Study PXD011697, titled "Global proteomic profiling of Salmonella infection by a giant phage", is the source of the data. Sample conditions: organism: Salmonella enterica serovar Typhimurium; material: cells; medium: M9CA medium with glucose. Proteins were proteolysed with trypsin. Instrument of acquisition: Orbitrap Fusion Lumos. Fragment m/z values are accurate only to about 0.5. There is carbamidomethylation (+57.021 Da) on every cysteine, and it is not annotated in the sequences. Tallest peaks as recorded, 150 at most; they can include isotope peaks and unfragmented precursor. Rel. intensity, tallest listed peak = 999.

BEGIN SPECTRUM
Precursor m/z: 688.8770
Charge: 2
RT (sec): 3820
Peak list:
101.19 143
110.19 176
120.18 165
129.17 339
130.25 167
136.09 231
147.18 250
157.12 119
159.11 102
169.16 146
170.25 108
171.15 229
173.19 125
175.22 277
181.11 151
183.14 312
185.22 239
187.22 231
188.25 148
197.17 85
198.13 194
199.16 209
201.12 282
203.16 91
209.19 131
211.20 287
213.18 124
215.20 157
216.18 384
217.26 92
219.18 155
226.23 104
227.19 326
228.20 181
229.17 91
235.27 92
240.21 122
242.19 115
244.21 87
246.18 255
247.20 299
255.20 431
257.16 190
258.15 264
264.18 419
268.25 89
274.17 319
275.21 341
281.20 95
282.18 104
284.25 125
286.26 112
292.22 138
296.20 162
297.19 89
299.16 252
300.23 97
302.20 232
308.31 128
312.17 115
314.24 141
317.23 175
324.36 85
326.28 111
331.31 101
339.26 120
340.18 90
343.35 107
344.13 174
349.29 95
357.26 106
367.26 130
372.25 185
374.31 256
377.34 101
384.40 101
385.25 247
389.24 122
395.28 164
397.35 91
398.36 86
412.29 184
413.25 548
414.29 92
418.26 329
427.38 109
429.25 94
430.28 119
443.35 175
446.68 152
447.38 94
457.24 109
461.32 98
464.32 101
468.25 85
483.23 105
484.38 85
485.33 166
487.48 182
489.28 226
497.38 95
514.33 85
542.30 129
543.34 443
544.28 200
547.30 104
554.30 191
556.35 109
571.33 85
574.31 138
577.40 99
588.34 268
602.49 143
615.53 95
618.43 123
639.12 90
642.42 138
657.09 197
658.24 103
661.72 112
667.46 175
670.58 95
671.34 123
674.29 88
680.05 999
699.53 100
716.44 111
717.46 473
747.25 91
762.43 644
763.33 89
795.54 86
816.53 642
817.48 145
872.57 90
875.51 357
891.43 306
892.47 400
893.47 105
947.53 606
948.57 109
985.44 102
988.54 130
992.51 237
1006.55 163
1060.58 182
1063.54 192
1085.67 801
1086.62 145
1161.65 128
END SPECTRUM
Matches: {"QSTLMVETLVQK": 0.65, "QSTIMVETLVQK": 0.35}
I/L variants: identical fragment masses.
Interpreted peaks under the best match: 101.19 = a(1); 129.17 = y(1)-H2O; 147.18 = y(1); 198.13 = b(2)-H2O; 199.16 = b(2)-NH3; 216.18 = b(2); 257.16 = y(2)-H2O; 258.15 = y(2)-NH3; 275.21 = y(2); 299.16 = b(3)-H2O; 317.23 = b(3); 357.26 = y(3)-NH3; 374.31 = y(3); 412.29 = b(4)-H2O; 413.25 = b(4)-NH3; 414.29 = b(4)-NH3 iso1; 430.28 = b(4); 543.34 = b(5)-H2O; 588.34 = y(5); 680.05 = precursor-H2O++; 717.46 = y(6); 816.53 = y(7); 817.48 = y(7) iso1; 947.53 = y(8); 948.57 = y(8) iso1; 1060.58 = y(9); 1161.65 = y(10)